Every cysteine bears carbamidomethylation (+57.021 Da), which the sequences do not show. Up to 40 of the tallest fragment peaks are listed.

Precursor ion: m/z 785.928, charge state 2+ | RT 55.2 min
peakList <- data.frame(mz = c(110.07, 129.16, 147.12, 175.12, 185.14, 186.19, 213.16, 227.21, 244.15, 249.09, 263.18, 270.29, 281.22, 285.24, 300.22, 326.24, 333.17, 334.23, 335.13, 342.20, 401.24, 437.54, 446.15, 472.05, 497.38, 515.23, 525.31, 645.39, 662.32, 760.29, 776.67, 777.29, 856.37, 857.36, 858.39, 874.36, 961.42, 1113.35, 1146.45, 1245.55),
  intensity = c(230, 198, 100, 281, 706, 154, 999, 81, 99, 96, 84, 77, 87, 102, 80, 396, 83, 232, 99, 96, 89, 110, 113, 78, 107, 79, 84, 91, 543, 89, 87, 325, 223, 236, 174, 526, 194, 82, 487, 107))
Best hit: VLLVGQSPN(deam)SELSAR
Match confidence: 98%
Bonds covered: 10 of 14; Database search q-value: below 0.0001; Order not shown by the fragments: V1-L2, G5-Q6, S10-E11, S13-A14
Fragment annotation: y1 175.12, a2 185.14, b2 213.16, b3 326.24, y3 333.17, y4 446.15, y9-H2O(2+) 472.05, y6 662.32, y7-NH3 760.29, y7 777.29, y8-H2O 856.37, y8-NH3 857.36, y8 874.36, y9 961.42, y11 1146.45, y12 1245.55

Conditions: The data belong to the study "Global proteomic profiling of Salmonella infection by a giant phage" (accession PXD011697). Sampled organism(s): Salmonella phage SPN3US. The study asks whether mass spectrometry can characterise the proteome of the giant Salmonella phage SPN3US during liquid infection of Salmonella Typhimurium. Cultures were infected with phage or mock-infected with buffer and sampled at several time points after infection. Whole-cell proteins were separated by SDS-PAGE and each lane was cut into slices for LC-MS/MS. Sample details: material: cells; medium: M9CA medium with glucose. The digestion used trypsin. Tandem mass spectra were obtained on Orbitrap Fusion Lumos. Expect fragment mass errors of up to 0.5 m/z.